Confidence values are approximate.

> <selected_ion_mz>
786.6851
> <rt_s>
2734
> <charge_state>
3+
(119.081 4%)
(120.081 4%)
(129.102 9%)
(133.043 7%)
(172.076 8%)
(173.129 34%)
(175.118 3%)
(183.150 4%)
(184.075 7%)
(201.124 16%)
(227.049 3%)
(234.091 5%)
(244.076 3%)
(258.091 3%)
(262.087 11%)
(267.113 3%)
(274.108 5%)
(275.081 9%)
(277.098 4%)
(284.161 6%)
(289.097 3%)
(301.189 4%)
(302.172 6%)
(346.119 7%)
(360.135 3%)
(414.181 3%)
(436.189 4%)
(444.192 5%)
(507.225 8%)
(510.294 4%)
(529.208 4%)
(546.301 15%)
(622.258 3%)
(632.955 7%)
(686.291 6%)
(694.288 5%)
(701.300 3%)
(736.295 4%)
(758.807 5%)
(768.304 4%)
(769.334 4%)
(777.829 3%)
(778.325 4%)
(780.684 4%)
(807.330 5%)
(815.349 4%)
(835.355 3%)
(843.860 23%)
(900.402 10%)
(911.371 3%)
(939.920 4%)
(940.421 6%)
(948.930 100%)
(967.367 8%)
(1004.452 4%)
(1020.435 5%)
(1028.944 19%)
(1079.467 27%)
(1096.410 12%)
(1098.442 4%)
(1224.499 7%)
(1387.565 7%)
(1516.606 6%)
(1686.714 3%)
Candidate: SLTC(+57.02)PLGLEYKEC(+57.02)ANDAC(+57.02)EK
Est. probability: 99%
Chemical formula: C97H156N26O36S3
Monoisotopic mass: 2357.0338 Da
Precursor mass error: -0.1 ppm
Precursor neutral mass: 2357.033 Da
Stretches of unproven order: S1-L2, N15-D16, C18-K20
Fragment ions:
ion	m/z
y16²⁺	948.930
a2	173.129
y18²⁺	1079.467
y14²⁺	843.860
y17²⁺	1028.944
b2	201.124
y9	1096.410
TC(+57.02) internal	262.087
y15²⁺	900.402
y1-H2O	129.102
y4	507.225
y8	967.367
imm C(cam)	133.043
y11	1387.565
C(+57.02)AN internal	346.119
y10	1224.499
y12	1516.606
b3-H2O	284.161
y16-NH3²⁺	940.421
b3	302.172
y11²⁺	694.288
TC(+57.02)-CO internal	234.091
b4-H2O	444.192
y12²⁺	758.807
y7	807.330
y17-NH3²⁺	1020.435
y13²⁺	815.349
PLGLE internal	510.294
y6	736.295
y16-H2O²⁺	939.920
precursor-H2O³⁺	780.684
y3	436.189
TC(+57.02)-H2O internal	244.076
y14	1686.714
y6-NH3²⁺	360.135
C(+57.02)P internal	258.091
y14-NH3²⁺	835.355

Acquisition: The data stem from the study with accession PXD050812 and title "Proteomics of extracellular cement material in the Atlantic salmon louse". Species: Lepeophtheirus salmonis. Sample details: material: cement (egg string material); time: adult female; extract: SDS-PAGE gel band at 100 kDa. Digestion enzyme: trypsin. Tandem mass spectra were obtained on Orbitrap Eclipse by means of HCD fragmentation.